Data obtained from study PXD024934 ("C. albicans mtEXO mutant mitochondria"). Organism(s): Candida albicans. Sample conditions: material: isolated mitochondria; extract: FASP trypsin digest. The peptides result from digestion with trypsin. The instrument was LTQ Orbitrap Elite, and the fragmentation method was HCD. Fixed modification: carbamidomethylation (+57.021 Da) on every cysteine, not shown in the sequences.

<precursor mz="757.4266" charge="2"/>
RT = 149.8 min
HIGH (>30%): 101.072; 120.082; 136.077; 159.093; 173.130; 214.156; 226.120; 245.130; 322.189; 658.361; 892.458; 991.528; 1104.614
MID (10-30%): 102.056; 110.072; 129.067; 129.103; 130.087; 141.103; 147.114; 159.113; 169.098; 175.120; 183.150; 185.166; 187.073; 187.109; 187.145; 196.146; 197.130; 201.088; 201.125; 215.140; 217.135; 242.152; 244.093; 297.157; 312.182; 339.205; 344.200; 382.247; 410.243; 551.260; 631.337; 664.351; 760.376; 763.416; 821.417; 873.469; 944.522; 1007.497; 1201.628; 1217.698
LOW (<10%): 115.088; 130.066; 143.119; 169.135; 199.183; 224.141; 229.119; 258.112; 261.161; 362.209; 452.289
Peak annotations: Imm-Q (101.072) | Imm-E (102.056) | Imm-F (120.082) | a_2 (141.103) | b_2 (169.098) | y_1 (175.120) | b_3 (297.157) | y_2 (322.189) | internal-PQI (339.205) | a_4 (382.247) | b_4 (410.243) | internal-PQIL (452.289) | y_5 (551.260) | y_6 (664.351) | y_7 (763.416) | y_8 (892.458) | y_9 (991.528) | y_10 (1104.614) | y_11 (1217.698)
Proposed sequence: APQILVEVLGGDFR
Match confidence: very strong, 99%
PTMs: none; Monoisotopic mass: 1512.8300 Da; Mass error: +5.7 ppm; Intensity explained: 40%; Bonds covered: 10 of 13; Protein: Lipoyl synthase, mitochondrial (LAB5, P0CH67); Position in protein: 204-217; Taxon: Candida albicans; Measured neutral mass: 1512.839 Da; Order not fixed by the main ion series: A1-P2, G10-D12